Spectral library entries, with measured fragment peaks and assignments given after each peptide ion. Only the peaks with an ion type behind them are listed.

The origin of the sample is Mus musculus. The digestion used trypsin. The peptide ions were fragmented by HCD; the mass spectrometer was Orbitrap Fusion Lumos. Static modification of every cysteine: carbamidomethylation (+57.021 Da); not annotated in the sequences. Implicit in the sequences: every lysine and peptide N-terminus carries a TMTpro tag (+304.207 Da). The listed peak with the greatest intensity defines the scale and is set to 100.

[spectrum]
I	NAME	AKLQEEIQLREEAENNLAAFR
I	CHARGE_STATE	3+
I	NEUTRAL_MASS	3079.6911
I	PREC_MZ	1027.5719
[120.080,17.5] = Imm-F
[158.092,15.6] = y1-NH3
[175.119,100.0] = y1
[305.161,33.2] = y2-NH3
[305.214,25.5] = cleaved tag
[322.188,19.3] = y2
[376.252,42.9] = b1
[393.224,16.3] = y3
[464.262,22.8] = y4
[577.345,23.2] = y5
[589.872,16.5] = b5++
[654.393,26.5] = b6++
[691.388,13.4] = y6
[710.353,15.4] = y12++
[710.937,16.1] = b7++
[774.967,21.1] = b8++
[788.407,14.8] = y7-NH3
[805.432,66.3] = y7
[808.555,15.8] = b2
[887.468,53.5] = y15++
[887.968,63.6] = y15++ isotope
[934.475,19.0] = y8
[951.988,25.1] = y16++
[952.490,42.1] = y16++ isotope
[1005.510,58.1] = y9
[1021.901,38.8] = precursor-NH3+++
[1022.231,88.9] = precursor-NH3+++ isotope
[1134.552,38.3] = y10
[1137.080,14.0] = y19++
[1263.597,31.5] = y11
ID confidence: firm, 99%